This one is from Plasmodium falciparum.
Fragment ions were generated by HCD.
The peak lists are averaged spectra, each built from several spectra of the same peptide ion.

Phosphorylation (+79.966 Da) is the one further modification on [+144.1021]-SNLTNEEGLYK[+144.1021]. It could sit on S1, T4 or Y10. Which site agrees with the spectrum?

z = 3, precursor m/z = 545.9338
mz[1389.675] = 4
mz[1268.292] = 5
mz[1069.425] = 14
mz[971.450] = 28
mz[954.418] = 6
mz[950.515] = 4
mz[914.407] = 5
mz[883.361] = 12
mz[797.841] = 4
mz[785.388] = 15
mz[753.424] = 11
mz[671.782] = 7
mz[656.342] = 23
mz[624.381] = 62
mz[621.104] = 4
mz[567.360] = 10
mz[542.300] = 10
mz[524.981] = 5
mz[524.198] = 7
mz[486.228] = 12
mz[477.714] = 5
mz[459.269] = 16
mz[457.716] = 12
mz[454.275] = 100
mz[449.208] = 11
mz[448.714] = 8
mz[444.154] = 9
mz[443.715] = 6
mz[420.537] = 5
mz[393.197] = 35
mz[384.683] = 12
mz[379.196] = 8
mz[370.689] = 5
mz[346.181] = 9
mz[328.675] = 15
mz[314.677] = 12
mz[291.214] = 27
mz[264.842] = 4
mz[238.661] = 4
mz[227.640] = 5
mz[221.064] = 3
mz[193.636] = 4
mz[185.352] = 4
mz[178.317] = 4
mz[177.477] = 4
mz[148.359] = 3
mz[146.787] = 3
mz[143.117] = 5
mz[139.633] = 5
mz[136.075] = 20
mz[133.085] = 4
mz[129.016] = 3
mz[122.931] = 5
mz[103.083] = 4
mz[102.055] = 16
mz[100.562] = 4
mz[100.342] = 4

The site turns out to be T4: [+144.1021]-SNLT[+79.9663]NEEGLYK[+144.1021]. Looking at b2 at 346.181 and b3 at 459.269, the match is with T4, not with S1. With the modification on T4 there is a fit to y2 at 454.275, y4 at 624.381 and b8 at 1069.425; with it on Y10 there is not.

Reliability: near certain
Peak annotations:
- 291.214: y1
- 454.275: y2
- 227.640: y2++
- 567.360: y3
- 624.381: y4
- 753.424: y5
- 346.181: b2
- 459.269: b3
- 883.361: b6
- 1069.425: b8
- 542.300: b4-H3PO4
- 656.342: b5-H3PO4
- 785.388: b6-H3PO4
- 971.450: b8-H3PO4
- 102.055: E immonium
- 136.075: Y immonium